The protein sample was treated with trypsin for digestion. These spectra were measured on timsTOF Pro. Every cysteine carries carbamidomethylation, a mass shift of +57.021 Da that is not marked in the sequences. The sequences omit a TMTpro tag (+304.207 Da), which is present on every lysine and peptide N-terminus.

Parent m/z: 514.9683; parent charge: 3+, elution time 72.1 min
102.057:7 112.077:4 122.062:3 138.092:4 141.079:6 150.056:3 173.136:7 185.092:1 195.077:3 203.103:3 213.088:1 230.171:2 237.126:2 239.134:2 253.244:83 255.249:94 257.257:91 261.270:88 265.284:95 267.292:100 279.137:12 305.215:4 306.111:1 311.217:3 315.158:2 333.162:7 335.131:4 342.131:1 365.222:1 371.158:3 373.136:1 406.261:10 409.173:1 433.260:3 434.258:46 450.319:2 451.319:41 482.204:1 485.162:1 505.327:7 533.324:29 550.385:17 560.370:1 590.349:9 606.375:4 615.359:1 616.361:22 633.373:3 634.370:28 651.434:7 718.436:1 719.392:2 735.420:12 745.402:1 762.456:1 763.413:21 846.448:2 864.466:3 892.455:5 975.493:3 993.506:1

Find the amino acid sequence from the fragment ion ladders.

The precursor's neutral mass is 1541.883 Da, given m/z 514.9683 and charge 3+.

y fragments, read from the C-terminus, starting with one water and one proton (19.018):
y1 451.319: +432.301 = K(+304.21)
y2 550.385: +99.066 = V
y3 651.434: +101.049 = T
From the final y ion to the full peptide (MH+): 891.46 = residues not identified by this step

Reading from the N-terminal end, the b series starts at a proton (1.007):
b1 434.258: +433.251 = E with the terminal +304.21
b2 533.324: +99.066 = V
b3 634.370: +101.046 = T
b4 763.413: +129.043 = E
b5 892.455: +129.042 = E
b6 993.506: +101.051 = T
Last b ion to whole peptide (MH+, less water): 531.37 = a gap that may be K(+304.21) + V (this step gives no order)

EVTEETVK is the matched peptide, and its calculated mass is 1541.880 Da.

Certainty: high
Annotation: [(305.215, "whole tag"), (406.261, "a1"), (434.258, "b1"), (451.319, "y1"), (505.327, "a2"), (533.324, "b2"), (550.385, "y2"), (606.375, "a3"), (616.361, "b3-H2O"), (634.370, "b3"), (651.434, "y3"), (735.420, "a4"), (745.402, "b4-H2O"), (763.413, "b4"), (864.466, "a5"), (892.455, "b5"), (975.493, "b6-H2O"), (993.506, "b6")]